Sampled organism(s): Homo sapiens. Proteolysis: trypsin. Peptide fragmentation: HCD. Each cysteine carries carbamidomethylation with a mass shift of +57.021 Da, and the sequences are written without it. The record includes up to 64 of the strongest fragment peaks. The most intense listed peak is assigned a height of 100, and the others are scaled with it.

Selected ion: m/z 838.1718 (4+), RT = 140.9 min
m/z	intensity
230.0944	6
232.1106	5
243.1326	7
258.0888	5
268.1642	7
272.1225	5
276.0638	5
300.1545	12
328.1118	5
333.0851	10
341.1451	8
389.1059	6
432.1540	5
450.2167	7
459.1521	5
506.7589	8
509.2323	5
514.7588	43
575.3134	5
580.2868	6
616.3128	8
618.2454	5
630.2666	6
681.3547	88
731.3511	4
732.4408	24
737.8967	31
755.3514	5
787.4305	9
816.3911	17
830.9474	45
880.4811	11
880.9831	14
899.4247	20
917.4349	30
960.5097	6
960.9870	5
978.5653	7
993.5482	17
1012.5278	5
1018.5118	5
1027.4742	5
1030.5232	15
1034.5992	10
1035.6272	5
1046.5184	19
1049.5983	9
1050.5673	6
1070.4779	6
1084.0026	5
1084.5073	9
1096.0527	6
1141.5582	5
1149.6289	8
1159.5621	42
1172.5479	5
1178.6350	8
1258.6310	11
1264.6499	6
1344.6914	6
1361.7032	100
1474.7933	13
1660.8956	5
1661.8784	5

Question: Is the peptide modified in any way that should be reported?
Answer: No modifications to list.

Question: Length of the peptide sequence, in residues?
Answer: It has 30 residues.

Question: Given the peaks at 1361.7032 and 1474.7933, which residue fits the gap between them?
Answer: Gap 113.0901: leucine or isoleucine (L/I), residue mass 113.0841.

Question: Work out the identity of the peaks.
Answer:
732.4408 → y6
1034.5992 → y9
1149.6289 → y10
575.3134 → y10²⁺
1264.6499 → y11
1361.7032 → y12
681.3547 → y12²⁺
1474.7933 → y13
737.8967 → y13²⁺
787.4305 → y14²⁺
1660.8956 → y15
830.9474 → y15²⁺
880.4811 → y16²⁺
1046.5184 → y19²⁺
1096.0527 → y20²⁺
616.3128 → b5
816.3911 → b7
917.4349 → b8
1030.5232 → b9
1159.5621 → b10
580.2868 → b10²⁺
1258.6310 → b11
1344.6914 → y12-NH3
899.4247 → b8-H2O
450.2167 → b8-H2O²⁺
506.7589 → b9-H2O²⁺
1141.5582 → b10-H2O
243.1326 → int. LE
272.1225 → int. VGD
276.0638 → int. DC
300.1545 → int. IDA
328.1118 → int. PDD
333.0851 → int. GDC
432.1540 → int. VGDC
880.9831 → y16²⁺ isotope

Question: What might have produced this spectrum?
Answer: KVCIDAETLEVGDCVSVIPDDSSKPLYLAR
Posterior probability: 99%

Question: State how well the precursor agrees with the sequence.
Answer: Calculation gives m/z 838.1718, hence an error of 0.0 ppm.